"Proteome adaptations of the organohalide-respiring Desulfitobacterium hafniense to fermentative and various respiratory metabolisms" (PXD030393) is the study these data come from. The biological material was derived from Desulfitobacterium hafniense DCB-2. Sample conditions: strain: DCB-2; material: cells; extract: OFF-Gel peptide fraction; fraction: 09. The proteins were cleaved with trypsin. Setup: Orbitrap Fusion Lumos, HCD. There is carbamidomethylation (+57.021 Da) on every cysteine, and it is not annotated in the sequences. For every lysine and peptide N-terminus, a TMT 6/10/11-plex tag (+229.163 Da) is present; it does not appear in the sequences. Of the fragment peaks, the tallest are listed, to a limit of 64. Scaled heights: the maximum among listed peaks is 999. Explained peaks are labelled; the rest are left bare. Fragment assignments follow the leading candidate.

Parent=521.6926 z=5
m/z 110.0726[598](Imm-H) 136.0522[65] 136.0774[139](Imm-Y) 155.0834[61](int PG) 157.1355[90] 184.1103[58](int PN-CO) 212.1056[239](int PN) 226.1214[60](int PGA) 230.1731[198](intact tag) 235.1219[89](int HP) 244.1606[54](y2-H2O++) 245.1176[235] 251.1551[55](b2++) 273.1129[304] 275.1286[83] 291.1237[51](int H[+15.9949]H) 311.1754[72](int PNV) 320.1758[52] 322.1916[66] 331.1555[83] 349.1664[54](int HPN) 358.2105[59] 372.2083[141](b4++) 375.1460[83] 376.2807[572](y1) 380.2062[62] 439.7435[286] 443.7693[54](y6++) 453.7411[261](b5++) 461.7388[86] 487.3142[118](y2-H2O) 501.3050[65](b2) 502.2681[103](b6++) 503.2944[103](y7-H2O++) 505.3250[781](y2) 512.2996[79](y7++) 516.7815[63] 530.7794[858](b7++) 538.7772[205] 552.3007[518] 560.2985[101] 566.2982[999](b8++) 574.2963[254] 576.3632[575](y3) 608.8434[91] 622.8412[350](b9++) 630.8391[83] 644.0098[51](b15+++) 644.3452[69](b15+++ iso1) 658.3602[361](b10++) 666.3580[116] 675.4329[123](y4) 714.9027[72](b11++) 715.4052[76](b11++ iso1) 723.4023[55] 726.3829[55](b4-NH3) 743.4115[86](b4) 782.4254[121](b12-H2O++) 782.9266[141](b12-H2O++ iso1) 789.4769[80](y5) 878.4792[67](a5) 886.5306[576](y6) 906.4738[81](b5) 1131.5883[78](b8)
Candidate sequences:
1) RDQNYPGAIAIH[+15.9949]HPNVAEK - 80%
2) RDQNYPGAIAIHH[+15.9949]PNVAEK - 10%
Same sequence; the site is what is uncertain.
Protein: Protease 1 (P15636)
Organism: Achromobacter lyticus
Observed mass: 2603.427 Da